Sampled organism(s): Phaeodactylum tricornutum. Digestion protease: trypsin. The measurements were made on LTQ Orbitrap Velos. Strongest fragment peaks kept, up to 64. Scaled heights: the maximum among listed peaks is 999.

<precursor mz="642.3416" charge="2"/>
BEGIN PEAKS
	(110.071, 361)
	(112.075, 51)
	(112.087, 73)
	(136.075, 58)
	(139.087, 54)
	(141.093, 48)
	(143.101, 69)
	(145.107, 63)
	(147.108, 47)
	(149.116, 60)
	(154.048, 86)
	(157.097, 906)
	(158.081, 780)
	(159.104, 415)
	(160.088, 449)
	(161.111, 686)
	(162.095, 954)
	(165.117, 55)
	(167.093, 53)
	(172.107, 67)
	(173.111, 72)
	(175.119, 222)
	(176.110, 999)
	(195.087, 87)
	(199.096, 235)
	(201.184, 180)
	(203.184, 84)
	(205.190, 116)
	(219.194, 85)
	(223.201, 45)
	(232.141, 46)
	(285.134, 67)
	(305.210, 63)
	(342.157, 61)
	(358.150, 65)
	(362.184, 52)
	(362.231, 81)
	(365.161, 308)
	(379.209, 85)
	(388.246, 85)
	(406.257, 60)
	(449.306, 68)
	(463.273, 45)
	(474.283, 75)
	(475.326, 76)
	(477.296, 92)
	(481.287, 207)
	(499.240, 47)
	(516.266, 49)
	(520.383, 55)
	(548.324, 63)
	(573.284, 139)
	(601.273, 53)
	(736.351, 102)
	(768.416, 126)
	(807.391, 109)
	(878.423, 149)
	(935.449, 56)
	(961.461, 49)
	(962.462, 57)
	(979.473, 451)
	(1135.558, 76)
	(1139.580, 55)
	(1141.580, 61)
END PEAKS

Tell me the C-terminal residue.
R = arginine.

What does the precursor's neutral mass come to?
Evaluating 2 × (m/z − 1.00728) gives 1282.669 Da.

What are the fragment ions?
y1 175.119, y2 232.141, y3 379.209, y4 516.266, y5 573.284, y6 736.351, y7 807.391, y8 878.423, b1 406.257, b2 477.296, b3 548.324, b5 768.416, y3-NH3 362.184, y4-NH3 499.240, a2 449.306, immonium H 110.071, immonium R-NH3 112.087, immonium Y 136.075, intact tag 305.210

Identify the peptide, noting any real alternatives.
(+304.21)-TAAYGHFGR
Probability correct: 0.99

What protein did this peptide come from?
S-adenosylmethionine synthase (PHATRDRAFT_bd913, B7S466), residues 363 to 371.

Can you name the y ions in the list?
y1, y2, y3, y4, y5, y6, y7 and y8.

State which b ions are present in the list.
b1, b2, b3 and b5.

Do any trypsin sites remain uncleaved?
No, none.